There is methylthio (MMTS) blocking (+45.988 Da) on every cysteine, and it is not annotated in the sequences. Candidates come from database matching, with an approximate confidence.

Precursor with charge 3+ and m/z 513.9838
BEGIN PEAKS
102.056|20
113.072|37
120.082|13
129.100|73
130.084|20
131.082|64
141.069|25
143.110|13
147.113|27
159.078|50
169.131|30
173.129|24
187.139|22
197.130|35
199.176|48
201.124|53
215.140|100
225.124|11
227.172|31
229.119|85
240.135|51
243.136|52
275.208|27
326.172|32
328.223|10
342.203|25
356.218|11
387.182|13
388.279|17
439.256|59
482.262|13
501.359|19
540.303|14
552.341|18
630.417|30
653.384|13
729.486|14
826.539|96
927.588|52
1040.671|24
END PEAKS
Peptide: GTVEIITPVELIKK
How sure: probable, 90%
Other possibilities: GTVEIITPVEIIKK [unlikely, 5%]
Mass alone cannot separate the I and L versions.
Modifications: none
Elemental formula: C71H126N16O21
Share of listed intensity explained: 47%
Cleavages seen: 8 of 13
Observed mass: 1538.930 Da
Order not shown by the fragments: G1-T2, V3-I5, E10-I12
Peak labels, taking the likeliest candidate:
BEGIN PEAKS
102.056|20 imm(E)
113.072|37 unassigned
120.082|13 unassigned
129.100|73 unassigned
130.084|20 y1-NH3
131.082|64 a2
141.069|25 unassigned
143.110|13 unassigned
147.113|27 y1
159.078|50 b2
169.131|30 unassigned
173.129|24 unassigned
187.139|22 unassigned
197.130|35 unassigned
199.176|48 unassigned
201.124|53 unassigned
215.140|100 unassigned
225.124|11 unassigned
227.172|31 unassigned
229.119|85 unassigned
240.135|51 b3-H2O
243.136|52 unassigned
275.208|27 y2
326.172|32 int. PVE
328.223|10 int. IIT
342.203|25 int. VEI
356.218|11 int. EII
387.182|13 unassigned
388.279|17 unassigned
439.256|59 int. PVEL
482.262|13 b5-H2O
501.359|19 unassigned
540.303|14 unassigned
552.341|18 int. PVELI
630.417|30 y5
653.384|13 unassigned
729.486|14 y6
826.539|96 y7
927.588|52 y8
1040.671|24 y9
END PEAKS

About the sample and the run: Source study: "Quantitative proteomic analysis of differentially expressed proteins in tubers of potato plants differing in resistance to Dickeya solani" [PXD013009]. Sample source (organism): Solanum tuberosum. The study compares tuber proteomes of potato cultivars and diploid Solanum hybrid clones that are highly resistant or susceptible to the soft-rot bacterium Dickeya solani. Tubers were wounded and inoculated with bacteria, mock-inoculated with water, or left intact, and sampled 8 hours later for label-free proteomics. Recorded for this sample: material: tuber tissue. Digestion was done with trypsin. The mass spectrometer used for acquisition was Q Exactive.